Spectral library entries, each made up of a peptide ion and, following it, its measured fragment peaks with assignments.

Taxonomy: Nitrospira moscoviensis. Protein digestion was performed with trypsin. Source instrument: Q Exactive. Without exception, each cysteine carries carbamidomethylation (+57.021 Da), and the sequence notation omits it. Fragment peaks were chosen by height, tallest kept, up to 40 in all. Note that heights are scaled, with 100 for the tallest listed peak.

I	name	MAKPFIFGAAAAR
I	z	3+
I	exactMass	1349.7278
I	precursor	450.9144
Peak m/z|intensity|annotation
104.053|19|M immonium
110.071|24|
115.086|12|
120.080|100|F immonium
129.102|39|
136.075|12|
143.117|13|
147.113|12|
153.102|21|
153.588|8|
158.091|11|y1-NH3
175.118|26|y1
185.165|14|
186.123|12|
187.107|12|
201.105|12|
204.134|36|
205.096|12|
217.134|10|
219.149|8|
229.129|8|y2-NH3
245.128|20|
317.192|13|y3
349.183|18|
358.211|16|int(PFI)
388.229|26|y4
421.218|10|
449.212|29|
459.264|16|y5
516.286|55|y6
534.298|13|
562.294|22|
600.305|12|
663.350|25|y7
670.321|9|
671.330|11|
697.354|21|
802.374|11|
812.376|7|
836.231|7|
$$$$
Match confidence: confident

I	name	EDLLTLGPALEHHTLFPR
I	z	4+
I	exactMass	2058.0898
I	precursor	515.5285
Peak m/z|intensity|annotation
147.112|20|
153.586|22|
155.080|20|int(GP)
156.258|16|
159.091|39|
169.096|40|int(PA)
175.085|22|
175.118|77|y1
185.127|25|int(AL)
187.143|100|
199.180|21|
201.122|18|
226.118|27|int(GPA)
230.652|18|
232.140|18|
235.107|38|
244.165|18|
245.075|48|b2
272.169|23|y2
284.174|18|
363.790|31|
373.609|18|
381.798|27|
387.195|28|
419.241|22|y3
425.235|22|
433.902|22|
445.240|25|y7-H2O^2+
445.736|21|y7-NH3^2+
454.248|33|y7^2+
510.598|18|
554.282|21|b5-H2O
575.309|25|y9^2+
610.833|38|y10^2+
633.372|64|y5
659.350|38|y11^2+
687.868|61|y12^2+
770.430|60|y6
1036.548|21|y8
1326.988|23|
$$$$
Match confidence: confident

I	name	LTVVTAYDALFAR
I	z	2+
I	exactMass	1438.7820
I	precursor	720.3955
Peak m/z|intensity|annotation
99.556|16|
110.071|39|
120.081|81|F immonium
127.085|13|
129.102|47|
130.065|23|
130.086|18|
136.075|100|Y immonium
147.112|37|
153.592|21|
171.055|14|
171.149|29|
175.118|50|y1
183.037|13|
185.054|17|
187.143|40|a2
197.128|60|b2-H2O
201.122|40|int(TV)
215.138|30|b2
217.136|19|
221.884|19|
230.076|48|
244.135|15|
282.182|15|
296.195|75|b3-H2O
301.035|16|
314.207|18|b3
470.358|18|
521.810|13|
577.340|51|y5
599.213|16|
692.369|32|y6
855.423|38|y7
856.413|14|
926.459|26|y8
939.527|14|
1027.516|89|y9
1028.504|35|
1031.170|19|
1126.577|23|y10
$$$$
Match confidence: confident